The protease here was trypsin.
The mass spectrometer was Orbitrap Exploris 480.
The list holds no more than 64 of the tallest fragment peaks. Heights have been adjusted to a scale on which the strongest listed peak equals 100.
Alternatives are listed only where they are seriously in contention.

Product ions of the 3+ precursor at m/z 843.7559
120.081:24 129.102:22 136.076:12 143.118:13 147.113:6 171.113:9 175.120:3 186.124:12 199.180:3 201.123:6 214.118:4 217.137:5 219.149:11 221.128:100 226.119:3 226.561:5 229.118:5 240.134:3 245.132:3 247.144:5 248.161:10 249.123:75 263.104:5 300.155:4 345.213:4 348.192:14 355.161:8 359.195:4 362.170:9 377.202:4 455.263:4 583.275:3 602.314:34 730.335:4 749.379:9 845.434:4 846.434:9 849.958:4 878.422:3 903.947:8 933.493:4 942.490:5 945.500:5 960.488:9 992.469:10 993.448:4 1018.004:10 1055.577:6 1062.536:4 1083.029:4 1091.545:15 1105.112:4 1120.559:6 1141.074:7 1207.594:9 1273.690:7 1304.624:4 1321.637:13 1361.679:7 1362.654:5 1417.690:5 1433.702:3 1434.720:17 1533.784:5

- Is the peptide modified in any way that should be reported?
  No modifications to list.

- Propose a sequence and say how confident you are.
  TFVFDLDGTVLNSKNEFPQETK - 99%

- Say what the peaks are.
  147.113 is y1, 248.161 is y2, 377.202 is y3, 602.314 is y5, 749.379 is y6, 878.422 is y7, 992.469 is y8, 1120.559 is y9, 1207.594 is y10, 1321.637 is y11, 1434.720 is y12, 1533.784 is y13, 846.434 is y15++, 903.947 is y16++, 960.488 is y17++, 1018.004 is y18++, 1091.545 is y19++, 1141.074 is y20++, 249.123 is b2, 348.192 is b3, 129.102 is y1-H2O, 359.195 is y3-H2O, 1304.624 is y11-NH3, 1417.690 is y12-NH3, 1083.029 is y19-NH3++, 221.128 is a2, 201.123 is int. TV, 219.149 is int. FV-CO, 226.119 is int. PQ, 229.118 is int. DL, 247.144 is int. FV, 263.104 is int. FD, 355.161 is int. PQE, 362.170 is int. VFD, 120.081 is F immonium